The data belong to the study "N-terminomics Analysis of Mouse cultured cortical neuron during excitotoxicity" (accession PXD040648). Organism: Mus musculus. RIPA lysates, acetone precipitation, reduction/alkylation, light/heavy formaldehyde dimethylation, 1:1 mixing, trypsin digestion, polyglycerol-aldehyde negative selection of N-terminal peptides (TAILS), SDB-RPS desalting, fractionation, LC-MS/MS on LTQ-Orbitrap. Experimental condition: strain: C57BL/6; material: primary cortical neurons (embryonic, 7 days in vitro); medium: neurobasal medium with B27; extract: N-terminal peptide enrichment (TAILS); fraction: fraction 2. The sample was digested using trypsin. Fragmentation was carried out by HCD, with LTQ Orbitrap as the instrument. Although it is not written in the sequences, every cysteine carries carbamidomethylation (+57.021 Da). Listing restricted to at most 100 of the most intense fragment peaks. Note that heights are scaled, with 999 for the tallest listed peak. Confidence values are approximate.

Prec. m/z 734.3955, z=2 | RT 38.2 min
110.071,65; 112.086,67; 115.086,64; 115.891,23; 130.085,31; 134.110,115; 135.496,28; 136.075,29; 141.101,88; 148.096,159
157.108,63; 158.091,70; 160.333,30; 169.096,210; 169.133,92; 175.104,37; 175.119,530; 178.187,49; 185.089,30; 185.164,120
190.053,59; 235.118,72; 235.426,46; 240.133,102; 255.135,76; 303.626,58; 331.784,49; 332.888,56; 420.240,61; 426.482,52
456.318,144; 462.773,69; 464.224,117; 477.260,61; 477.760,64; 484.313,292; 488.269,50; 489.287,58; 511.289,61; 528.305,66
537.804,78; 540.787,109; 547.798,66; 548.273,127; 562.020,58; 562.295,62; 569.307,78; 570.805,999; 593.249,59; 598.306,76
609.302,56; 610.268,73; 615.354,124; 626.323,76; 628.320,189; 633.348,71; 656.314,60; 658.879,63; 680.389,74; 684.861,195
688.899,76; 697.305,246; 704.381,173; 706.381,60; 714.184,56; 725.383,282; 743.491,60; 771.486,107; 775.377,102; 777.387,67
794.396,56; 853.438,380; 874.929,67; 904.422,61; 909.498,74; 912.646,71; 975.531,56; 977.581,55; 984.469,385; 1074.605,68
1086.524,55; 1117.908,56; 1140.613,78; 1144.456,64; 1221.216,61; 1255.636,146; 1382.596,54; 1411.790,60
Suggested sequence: VLDK[Dimethyl]MK[Dimethyl]SFCQR (0.90)
PTMs: dimethylation on K4 and dimethylation on K6
Elemental formula: C64H110N18O17S2
Theoretical neutral mass: 1466.7738 Da
Precursor error: +1.8 ppm
Assigned peaks:
  112.09 immonium R-NH3
  157.11 y1-H2O
  158.09 y1-NH3
  175.12 y1
  185.16 a2
  456.32 a4
  484.31 b4
  562.30 y8-NH3²⁺
  570.81 y8²⁺
  593.25 y4-NH3
  610.27 y4
  615.35 b5
  628.32 y9²⁺
  684.86 y10²⁺
  697.31 y5
  725.38 precursor-H2O²⁺
  771.49 b6
  853.44 y6
  984.47 y7
  1140.61 y8
  1255.64 y9